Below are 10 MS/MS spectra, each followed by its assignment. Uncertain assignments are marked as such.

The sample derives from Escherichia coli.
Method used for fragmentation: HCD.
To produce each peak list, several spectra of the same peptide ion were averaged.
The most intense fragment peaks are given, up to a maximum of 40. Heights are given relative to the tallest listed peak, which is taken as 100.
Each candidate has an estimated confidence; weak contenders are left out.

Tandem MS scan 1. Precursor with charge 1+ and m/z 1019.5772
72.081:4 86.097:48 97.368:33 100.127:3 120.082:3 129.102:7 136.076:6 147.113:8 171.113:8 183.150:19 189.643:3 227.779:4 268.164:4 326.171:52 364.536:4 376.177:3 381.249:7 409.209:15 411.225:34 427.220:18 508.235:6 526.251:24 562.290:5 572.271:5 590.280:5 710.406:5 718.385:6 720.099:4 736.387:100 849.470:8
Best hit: GILPIDTYK
Conf.: 0.99
Matched intensity: 74%
Identified fragments:
  147.113 y1
  411.225 y3
  526.251 y4
  736.387 y6
  849.470 y7
  171.113 b2
  381.249 b4
  710.406 b7
  129.102 y1-H2O
  508.235 y4-H2O
  326.171 internal-PID
  427.220 internal-PIDT
  590.280 internal-PIDTY
  86.097 imm. L/I
  136.076 imm. Y

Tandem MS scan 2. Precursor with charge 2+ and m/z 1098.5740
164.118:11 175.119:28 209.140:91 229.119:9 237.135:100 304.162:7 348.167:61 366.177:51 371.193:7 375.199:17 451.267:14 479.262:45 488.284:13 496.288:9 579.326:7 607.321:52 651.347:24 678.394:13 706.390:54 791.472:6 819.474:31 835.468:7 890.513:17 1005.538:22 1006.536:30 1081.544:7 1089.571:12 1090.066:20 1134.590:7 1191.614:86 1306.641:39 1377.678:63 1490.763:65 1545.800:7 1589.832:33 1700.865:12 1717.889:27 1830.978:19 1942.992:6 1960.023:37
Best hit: HVEIQVLADGQGNAIYLAER
Conf.: 0.99
Matched intensity: 98%
Identified fragments:
  175.119 y1
  304.162 y2
  375.199 y3
  488.284 y4
  651.347 y5
  835.468 y7
  1006.536 y9
  1134.590 y10
  1191.614 y11
  1306.641 y12
  1377.678 y13
  1490.763 y14
  1589.832 y15
  1717.889 y16
  1830.978 y17
  1960.023 y18
  237.135 b2
  366.177 b3
  479.262 b4
  607.321 b5
  706.390 b6
  819.474 b7
  890.513 b8
  1005.538 b9
  1545.800 b15
  1700.865 y16-NH3
  1942.992 y18-NH3
  348.167 b3-H2O
  209.140 a2
  451.267 a4
  579.326 a5
  678.394 a6
  791.472 a7
  1089.571 precursor-H2O²⁺
  1090.066 precursor-NH3²⁺
  229.119 internal-VE
  371.193 internal-EIQ

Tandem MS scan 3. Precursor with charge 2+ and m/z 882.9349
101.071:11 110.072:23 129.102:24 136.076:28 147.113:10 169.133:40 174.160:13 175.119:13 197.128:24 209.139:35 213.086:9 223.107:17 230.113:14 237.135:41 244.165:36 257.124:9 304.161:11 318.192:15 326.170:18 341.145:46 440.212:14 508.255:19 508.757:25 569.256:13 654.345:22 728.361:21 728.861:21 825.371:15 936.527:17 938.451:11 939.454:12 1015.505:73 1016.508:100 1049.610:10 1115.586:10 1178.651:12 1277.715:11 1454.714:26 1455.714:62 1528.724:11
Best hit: HVVTFNM[+15.9949]DEYVGLPK
Conf.: 0.60
Identified fragments:
  147.113 y1
  244.165 y2
  1528.724 y13
  237.135 b2
  129.102 y1-H2O
  318.192 b3-H2O
  209.139 a2
  110.072 imm. H
  136.076 imm. Y

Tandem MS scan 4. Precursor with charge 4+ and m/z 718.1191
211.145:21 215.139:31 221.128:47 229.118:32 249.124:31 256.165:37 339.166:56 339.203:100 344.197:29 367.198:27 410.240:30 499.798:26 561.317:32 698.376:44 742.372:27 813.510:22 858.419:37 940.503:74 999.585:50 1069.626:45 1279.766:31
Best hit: GVVETSLNVGVVTMTDNNVEIHC[+57.0215]LIR
Conf.: 0.60
Identified fragments:
  561.317 y4
  698.376 y5
  940.503 y7
  742.372 y12²⁺
  858.419 y14²⁺
  256.165 b3
  367.198 b4-H2O

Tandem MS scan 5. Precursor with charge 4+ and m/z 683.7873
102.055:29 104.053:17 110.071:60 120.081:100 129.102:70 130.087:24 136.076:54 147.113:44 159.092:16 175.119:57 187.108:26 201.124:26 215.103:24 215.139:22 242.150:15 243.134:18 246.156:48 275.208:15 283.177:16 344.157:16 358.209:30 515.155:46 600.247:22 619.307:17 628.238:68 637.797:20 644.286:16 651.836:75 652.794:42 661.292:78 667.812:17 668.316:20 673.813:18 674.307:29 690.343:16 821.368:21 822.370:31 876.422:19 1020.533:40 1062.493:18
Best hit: HM[+15.9949]DDIISGEFSSGMM[+15.9949]ADWANDDKK
Conf.: 0.50
Lower-ranked matches: HM[+15.9949]DDIISGEFSSGM[+15.9949]MADWANDDKK (0.40)
Same sequence; the site is what is uncertain.
Identified fragments, taking the likeliest candidate:
  147.113 y1
  275.208 y2
  619.307 y5
  690.343 y6
  876.422 y7
  1062.493 y9
  515.155 b4
  628.238 b5
  129.102 y1-H2O
  130.087 y1-NH3
  187.108 y3-NH3²⁺
  600.247 a5
  102.055 imm. E
  104.053 imm. M
  110.071 imm. H
  120.081 imm. F
  159.092 imm. W

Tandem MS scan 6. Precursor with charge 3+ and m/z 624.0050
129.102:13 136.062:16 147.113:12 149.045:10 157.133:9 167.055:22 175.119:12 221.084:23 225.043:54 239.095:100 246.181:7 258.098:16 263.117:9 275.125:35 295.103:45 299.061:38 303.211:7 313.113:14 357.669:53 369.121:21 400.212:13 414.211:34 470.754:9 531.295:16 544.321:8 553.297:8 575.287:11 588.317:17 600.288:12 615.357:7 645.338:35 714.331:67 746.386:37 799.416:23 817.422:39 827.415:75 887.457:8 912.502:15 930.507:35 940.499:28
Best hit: HHPDINLILATGGPGMVK
Conf.: 0.99
Matched intensity: 58%
Identified fragments:
  147.113 y1
  246.181 y2
  531.295 y5
  588.317 y6
  645.338 y7
  746.386 y8
  817.422 y9
  930.507 y10
  275.125 b2
  600.288 b5
  714.331 b6
  357.669 b6²⁺
  827.415 b7
  414.211 b7²⁺
  940.499 b8
  470.754 b8²⁺
  129.102 y1-H2O
  799.416 y9-H2O
  400.212 y9-H2O²⁺
  912.502 y10-H2O
  553.297 internal-PDINL

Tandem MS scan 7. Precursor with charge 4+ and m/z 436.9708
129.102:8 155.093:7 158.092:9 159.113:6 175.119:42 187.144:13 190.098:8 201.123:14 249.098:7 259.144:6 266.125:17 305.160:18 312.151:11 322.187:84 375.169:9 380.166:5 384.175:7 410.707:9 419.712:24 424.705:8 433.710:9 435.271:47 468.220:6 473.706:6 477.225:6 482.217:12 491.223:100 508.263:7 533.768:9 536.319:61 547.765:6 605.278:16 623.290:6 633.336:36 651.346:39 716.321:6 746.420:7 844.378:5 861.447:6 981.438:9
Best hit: HQNKDGSVDIDTLFR
Conf.: 0.99
Matched intensity: 81%
Identified fragments:
  175.119 y1
  322.187 y2
  435.271 y3
  536.319 y4
  651.346 y5
  266.125 b2
  380.166 b3
  508.263 b4
  623.290 b5
  312.151 b5²⁺
  384.175 b7²⁺
  433.710 b8²⁺
  981.438 b9
  491.223 b9²⁺
  547.765 b10²⁺
  605.278 b11²⁺
  158.092 y1-NH3
  305.160 y2-NH3
  633.336 y5-H2O
  746.420 y6-H2O
  861.447 y7-H2O
  249.098 b2-NH3
  375.169 b7-H2O²⁺
  424.705 b8-H2O²⁺
  482.217 b9-H2O²⁺

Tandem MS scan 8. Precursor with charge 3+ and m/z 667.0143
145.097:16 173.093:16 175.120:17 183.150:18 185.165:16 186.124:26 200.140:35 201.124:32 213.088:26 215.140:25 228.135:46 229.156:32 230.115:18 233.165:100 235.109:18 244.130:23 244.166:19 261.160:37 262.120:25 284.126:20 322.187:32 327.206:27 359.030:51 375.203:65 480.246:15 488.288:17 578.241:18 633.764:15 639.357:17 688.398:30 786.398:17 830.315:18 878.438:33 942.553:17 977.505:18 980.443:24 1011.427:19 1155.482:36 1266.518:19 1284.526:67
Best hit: HWISVYPGEEISEALLR
Conf.: 0.60
Identified fragments:
  175.120 y1
  688.398 y6
  786.398 b6

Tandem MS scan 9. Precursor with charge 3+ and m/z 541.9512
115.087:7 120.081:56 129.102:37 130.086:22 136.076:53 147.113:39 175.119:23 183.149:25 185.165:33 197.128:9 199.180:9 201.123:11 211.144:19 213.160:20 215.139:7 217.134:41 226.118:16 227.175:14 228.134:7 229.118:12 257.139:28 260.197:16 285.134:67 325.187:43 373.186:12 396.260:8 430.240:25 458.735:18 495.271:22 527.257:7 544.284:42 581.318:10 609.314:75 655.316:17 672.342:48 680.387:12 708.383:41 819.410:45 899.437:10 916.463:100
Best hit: HFPLNVPFQNGPTR
Conf.: 0.99
Matched intensity: 69%
Identified fragments:
  175.119 y1
  430.240 y4
  544.284 y5
  672.342 y6
  819.410 y7
  916.463 y8
  458.735 y8²⁺
  285.134 b2
  495.271 b4
  609.314 b5
  708.383 b6
  527.257 y5-NH3
  655.316 y6-NH3
  899.437 y8-NH3
  257.139 a2
  581.318 a5
  680.387 a6
  183.149 internal-PL-CO
  197.128 internal-VP
  211.144 internal-PL
  228.134 internal-LN
  325.187 internal-PLN
  373.186 internal-PFQ
  120.081 imm. F

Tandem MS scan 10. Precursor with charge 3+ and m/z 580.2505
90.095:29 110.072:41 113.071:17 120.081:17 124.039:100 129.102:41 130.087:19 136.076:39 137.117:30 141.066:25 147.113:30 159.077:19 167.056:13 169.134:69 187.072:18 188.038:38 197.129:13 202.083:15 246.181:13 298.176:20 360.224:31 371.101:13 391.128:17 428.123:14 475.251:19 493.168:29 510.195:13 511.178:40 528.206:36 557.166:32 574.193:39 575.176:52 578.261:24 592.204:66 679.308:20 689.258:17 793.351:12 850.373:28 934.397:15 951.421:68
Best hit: GM[+15.9949]GESNPVTGNTCDNVK
Conf.: 0.99
Matched intensity: 50%
Identified fragments:
  147.113 y1
  246.181 y2
  360.224 y3
  475.251 y4
  578.261 y5
  679.308 y6
  793.351 y7
  850.373 y8
  951.421 y9
  391.128 b4
  592.204 b6
  689.258 b7
  129.102 y1-H2O
  130.087 y1-NH3
  934.397 y9-NH3
  141.066 b2-CH4SO
  528.206 b6-CH4SO
  574.193 b6-H2O
  575.176 b6-NH3
  298.176 internal-PVT